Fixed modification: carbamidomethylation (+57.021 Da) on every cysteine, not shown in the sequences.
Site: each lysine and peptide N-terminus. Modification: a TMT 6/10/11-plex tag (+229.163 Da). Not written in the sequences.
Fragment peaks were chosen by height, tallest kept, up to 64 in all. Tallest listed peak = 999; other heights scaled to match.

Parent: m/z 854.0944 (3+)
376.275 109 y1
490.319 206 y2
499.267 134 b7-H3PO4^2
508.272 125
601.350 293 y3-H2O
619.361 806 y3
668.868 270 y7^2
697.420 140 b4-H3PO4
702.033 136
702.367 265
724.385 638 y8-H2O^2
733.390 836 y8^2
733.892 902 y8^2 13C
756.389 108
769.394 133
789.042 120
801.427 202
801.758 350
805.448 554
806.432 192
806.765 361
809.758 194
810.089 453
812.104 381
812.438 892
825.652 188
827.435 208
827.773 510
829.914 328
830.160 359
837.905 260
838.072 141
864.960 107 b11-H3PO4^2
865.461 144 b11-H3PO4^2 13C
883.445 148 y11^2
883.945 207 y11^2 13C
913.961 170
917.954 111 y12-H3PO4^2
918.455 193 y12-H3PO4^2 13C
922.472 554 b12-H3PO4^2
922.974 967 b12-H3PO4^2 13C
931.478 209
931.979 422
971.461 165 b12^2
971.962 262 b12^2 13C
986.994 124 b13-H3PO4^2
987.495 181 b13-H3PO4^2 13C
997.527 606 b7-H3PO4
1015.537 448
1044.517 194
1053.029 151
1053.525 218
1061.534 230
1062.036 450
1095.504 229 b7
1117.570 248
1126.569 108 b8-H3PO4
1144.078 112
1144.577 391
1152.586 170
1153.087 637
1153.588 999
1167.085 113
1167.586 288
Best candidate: ERIS[Phospho]NADENMKDENK (99%)
PTMs: phosphorylation on S4; Calculated monoisotopic mass: 2559.2609 Da; Precursor mass error: +0.2 ppm; Bond coverage: 6 of 14; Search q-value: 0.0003; Organism: Plasmodium falciparum

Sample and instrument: Source species: Plasmodium falciparum 3D7. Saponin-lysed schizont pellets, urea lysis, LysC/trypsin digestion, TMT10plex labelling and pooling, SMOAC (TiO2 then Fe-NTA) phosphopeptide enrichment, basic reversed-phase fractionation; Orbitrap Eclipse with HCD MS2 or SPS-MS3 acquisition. Recorded for this sample: strain: 3D7 DiCre PP7-HA:loxP; material: schizonts (saponin-lysed parasite pellet); medium: RPMI 1640 with Albumax II in human erythrocytes; extract: SMOAC phosphopeptide enrichment, basic reversed-phase fractionation; tmt channels: vehicle (DMSO) vs rapamycin-induced PP7 disruption, 5 each; fraction: fraction 4. Cleavage enzyme: trypsin. Instrument: Orbitrap Eclipse (fragmentation by CID).